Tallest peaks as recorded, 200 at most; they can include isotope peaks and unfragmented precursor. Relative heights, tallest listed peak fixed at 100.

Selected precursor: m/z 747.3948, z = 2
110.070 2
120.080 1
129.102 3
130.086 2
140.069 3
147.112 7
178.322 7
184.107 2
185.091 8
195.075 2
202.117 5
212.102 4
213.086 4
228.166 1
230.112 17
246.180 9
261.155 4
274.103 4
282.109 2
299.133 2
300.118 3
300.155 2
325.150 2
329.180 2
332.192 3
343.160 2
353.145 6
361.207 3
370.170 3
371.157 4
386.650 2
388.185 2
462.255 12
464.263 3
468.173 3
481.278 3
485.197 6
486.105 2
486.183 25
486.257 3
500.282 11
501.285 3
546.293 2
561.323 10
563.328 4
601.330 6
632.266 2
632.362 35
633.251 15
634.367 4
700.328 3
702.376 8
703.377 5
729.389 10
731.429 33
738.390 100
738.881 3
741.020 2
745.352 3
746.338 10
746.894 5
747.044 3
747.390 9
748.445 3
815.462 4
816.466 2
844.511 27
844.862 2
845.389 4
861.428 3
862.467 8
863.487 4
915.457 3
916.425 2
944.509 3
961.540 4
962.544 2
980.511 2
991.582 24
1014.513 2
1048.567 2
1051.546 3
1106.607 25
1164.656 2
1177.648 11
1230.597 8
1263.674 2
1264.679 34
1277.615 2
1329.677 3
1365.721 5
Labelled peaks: 147.112 y1, 246.180 y2, 361.207 y3, 462.255 y4, 561.323 y5, 632.362 y6, 731.429 y7, 844.511 y8, 991.582 y9, 1106.607 y10, 1177.648 y11, 1264.679 y12, 1365.721 y13, 230.112 b2, 388.185 b4, 129.102 y1-H2O, 130.086 y1-NH3, 212.102 b2-H2O, 213.086 b2-NH3, 299.133 b3-H2O, 300.118 b3-NH3, 370.170 b4-H2O, 371.157 b4-NH3, 485.197 b5-H2O, 486.183 b5-NH3, 632.266 b6-H2O, 633.251 b6-NH3, 745.352 b7-H2O, 915.457 b9-H2O, 1230.597 b12-H2O, 1329.677 b13-H2O, 202.117 a2, 738.390 p-H2O 2+, 738.881 p-NH3 2+, 747.390 p 2+, 274.103 int SAD, 120.080 imm. F
Peptide: QTSADFLVAVTDVK - very strong
Modified residues: none
Chemical formula: C66H108N16O23
Calculated monoisotopic mass: 1492.7773 Da
Error: -1.5 ppm
Explained intensity: 70%
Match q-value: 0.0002

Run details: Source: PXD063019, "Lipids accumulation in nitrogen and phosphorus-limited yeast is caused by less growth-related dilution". Species in the dataset: Yarrowia lipolytica and Rhodotorula toruloides. Experimental condition: strain: IFO0880; material: cells; method: label-free data-dependent acquisition, Orbitrap Fusion Lumos. Peptides were generated by digestion with trypsin. How were the ions fragmented? By HCD.